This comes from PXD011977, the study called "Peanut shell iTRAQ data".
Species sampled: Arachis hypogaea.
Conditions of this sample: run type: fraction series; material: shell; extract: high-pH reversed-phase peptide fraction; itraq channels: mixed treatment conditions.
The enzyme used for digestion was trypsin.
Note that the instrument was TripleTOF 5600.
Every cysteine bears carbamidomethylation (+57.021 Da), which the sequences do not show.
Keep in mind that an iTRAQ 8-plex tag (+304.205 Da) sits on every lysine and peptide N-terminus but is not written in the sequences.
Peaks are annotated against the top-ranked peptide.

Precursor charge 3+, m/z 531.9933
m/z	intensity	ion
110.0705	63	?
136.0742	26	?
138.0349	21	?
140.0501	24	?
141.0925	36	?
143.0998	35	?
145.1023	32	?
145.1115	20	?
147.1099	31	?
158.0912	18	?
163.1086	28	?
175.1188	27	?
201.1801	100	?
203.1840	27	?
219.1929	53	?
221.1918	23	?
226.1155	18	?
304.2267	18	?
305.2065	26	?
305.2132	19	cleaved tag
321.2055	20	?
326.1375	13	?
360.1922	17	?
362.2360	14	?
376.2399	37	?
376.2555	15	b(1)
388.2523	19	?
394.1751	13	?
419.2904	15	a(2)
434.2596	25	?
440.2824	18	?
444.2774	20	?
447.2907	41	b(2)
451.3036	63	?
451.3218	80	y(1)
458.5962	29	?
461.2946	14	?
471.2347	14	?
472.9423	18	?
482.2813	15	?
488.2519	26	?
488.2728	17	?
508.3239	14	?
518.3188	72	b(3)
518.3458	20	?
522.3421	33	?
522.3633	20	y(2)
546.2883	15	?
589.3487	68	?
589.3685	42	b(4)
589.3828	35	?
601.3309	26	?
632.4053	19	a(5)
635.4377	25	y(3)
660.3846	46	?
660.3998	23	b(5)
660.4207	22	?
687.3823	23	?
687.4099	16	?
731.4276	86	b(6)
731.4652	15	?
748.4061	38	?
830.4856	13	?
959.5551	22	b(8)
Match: AAAAAAVELAK
Probability: 99%
Mods: only the fixed ones; Calculated monoisotopic mass: 1592.9711 Da; Cleavages seen: 9 of 10; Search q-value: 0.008; Observed mass: 1592.958 Da